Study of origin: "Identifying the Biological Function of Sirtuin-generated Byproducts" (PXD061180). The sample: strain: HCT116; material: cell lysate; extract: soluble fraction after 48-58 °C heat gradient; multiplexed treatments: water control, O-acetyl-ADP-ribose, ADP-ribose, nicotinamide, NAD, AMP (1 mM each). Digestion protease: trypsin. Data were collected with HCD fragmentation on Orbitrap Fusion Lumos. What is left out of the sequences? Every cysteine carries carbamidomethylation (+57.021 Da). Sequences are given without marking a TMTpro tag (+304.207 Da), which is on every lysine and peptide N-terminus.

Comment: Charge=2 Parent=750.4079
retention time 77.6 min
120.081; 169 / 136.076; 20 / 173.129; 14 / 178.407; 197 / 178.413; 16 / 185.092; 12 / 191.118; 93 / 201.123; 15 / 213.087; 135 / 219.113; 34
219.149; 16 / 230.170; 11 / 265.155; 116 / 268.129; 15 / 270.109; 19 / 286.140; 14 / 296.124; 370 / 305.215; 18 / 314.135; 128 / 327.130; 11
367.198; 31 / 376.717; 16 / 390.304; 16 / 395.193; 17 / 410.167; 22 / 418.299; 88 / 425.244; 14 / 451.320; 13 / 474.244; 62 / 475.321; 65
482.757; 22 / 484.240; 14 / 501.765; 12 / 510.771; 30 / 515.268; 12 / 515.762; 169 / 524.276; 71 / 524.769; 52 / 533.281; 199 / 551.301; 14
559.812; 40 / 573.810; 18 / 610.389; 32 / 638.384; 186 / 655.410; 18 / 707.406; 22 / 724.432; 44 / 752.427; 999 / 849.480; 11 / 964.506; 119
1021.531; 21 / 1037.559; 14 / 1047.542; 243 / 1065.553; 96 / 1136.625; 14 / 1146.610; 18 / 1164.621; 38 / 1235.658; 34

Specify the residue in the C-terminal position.
V = valine.

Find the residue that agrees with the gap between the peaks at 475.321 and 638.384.
gap=163.063; residue=tyrosine (Y); residue mass=163.063

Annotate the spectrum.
{"immonium F": 120.081, "immonium Y": 136.076, "internal TV-CO": 173.129, "internal PD-CO": 185.092, "internal AF-CO": 191.118, "internal TV": 201.123, "internal PD": 213.087, "internal AF": 219.113, "y2": 265.155, "internal PDT-H2O": 296.124, "intact tag": 305.215, "internal PDT": 314.135, "internal NPD": 327.130, "a1": 390.304, "b1": 418.299, "b2": 475.321, "internal PDTVA": 484.240, "a3": 610.389, "b3": 638.384, "a4": 724.432, "b4": 752.427, "b5": 849.480, "b6": 964.506, "a7": 1037.559, "b7-H2O": 1047.542, "b7": 1065.553, "a8": 1136.625, "b8-H2O": 1146.610, "b8": 1164.621, "b9": 1235.658}

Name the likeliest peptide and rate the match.
1) IGYNPDTVAFV | very high, 99%

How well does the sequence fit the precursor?
Error in ppm: +1.3 (calculated m/z 750.4069).